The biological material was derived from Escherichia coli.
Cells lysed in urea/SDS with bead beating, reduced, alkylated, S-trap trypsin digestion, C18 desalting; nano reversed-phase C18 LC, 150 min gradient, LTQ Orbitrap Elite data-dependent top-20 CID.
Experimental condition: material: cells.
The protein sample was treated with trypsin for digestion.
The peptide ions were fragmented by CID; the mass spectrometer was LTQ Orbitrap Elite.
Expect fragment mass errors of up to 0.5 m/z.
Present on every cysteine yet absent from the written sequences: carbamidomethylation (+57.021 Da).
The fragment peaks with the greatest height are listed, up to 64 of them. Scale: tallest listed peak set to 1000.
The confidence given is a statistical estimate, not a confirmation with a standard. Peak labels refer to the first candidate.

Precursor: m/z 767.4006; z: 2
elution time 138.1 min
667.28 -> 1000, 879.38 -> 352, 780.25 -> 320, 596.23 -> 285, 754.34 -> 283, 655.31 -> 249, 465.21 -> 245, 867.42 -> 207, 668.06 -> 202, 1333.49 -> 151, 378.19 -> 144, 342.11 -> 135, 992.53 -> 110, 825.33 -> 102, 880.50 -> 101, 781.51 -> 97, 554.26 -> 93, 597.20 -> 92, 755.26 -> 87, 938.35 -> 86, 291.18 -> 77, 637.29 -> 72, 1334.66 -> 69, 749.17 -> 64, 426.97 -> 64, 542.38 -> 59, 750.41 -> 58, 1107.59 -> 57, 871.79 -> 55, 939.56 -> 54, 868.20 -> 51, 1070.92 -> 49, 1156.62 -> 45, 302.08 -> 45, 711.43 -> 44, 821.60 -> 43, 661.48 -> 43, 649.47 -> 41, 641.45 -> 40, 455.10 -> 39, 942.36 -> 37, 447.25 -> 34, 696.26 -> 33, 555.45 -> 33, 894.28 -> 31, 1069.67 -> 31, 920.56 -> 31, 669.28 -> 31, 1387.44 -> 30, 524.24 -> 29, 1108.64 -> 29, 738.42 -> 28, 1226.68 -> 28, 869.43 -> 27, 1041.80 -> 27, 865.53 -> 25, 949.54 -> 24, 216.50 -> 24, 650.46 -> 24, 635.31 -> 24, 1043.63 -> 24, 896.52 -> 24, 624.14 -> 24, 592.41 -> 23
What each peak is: 291.18 y3 +GSK, 378.19 y4 +S, 465.21 y5 +S, 596.23 y6 +M, 667.28 y7 +A, 780.25 y8 +I, 879.38 y9 +V, 992.53 y10 +I, 1107.59 y11 +D, 554.26 y11^2+, 1333.49 y13 +PE, 655.31 b6, 754.34 b7 +V, 867.42 b8 +I, 938.35 b9 +A, 1156.62 b11 +MS, 447.25 y5-H2O, 524.24 b5-H2O, 637.29 b6-H2O, 920.56 b9-H2O, 597.20 y6 13C, 755.26 b7 13C, 880.50 y9 13C, 1108.64 y11 13C, 1334.66 y13 13C
Possible identities:
1. ISPEDIVIAMSSGSK, 99%
Theoretical neutral mass: 1532.7756 Da | Explained intensity: 70% | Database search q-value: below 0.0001 | Protein match: Type I restriction enzyme EcoKI specificity subunit (hsdS, P05719) | Position in protein: 73-87 | Measured neutral mass: 1532.787 Da | Order taken from the database: I1-S2, P3-E4, G13-K15